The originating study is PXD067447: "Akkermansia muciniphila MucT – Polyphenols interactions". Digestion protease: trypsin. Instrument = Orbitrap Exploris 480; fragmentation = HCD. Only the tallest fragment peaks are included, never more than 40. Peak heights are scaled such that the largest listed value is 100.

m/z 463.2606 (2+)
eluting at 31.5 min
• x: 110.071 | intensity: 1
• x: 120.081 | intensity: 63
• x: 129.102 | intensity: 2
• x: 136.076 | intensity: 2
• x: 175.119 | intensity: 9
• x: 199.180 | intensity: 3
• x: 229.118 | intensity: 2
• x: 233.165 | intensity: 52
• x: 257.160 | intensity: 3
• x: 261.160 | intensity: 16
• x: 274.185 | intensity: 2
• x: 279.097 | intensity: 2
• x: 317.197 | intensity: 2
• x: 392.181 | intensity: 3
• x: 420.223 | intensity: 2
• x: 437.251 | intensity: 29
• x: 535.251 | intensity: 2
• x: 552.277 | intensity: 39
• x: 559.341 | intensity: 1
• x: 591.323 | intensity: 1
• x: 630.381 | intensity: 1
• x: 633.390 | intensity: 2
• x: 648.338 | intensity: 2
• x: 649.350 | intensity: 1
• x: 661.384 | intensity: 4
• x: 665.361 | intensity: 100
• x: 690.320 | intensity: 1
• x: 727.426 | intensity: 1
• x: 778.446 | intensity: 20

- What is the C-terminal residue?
  Arginine, i.e. R.

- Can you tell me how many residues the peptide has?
  Length: 7 residues.

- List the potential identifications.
  FLIDYVR
Reliability: 0.99

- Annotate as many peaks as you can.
  imm(F) (120.081); imm(Y) (136.076); y_1 (175.119); internal ID (229.118); a_2 (233.165); y_2-NH3 (257.160); b_2 (261.160); y_2 (274.185); internal DY (279.097); internal IDY (392.181); y_3-NH3 (420.223); y_3 (437.251); y_4-NH3 (535.251); y_4 (552.277); y_5-NH3 (648.338); y_5 (665.361); y_6 (778.446)

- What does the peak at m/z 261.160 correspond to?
  The peak at m/z 261.160 belongs to b_2, i.e. the first 2 residues (FL), charge 1+.

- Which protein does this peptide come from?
  Glucan endo-1,3-beta-D-glucosidase (Amuc_0724, B2UQ26), residues 260 to 266.

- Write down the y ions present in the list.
  y1, y2, y3, y4, y5 and y6.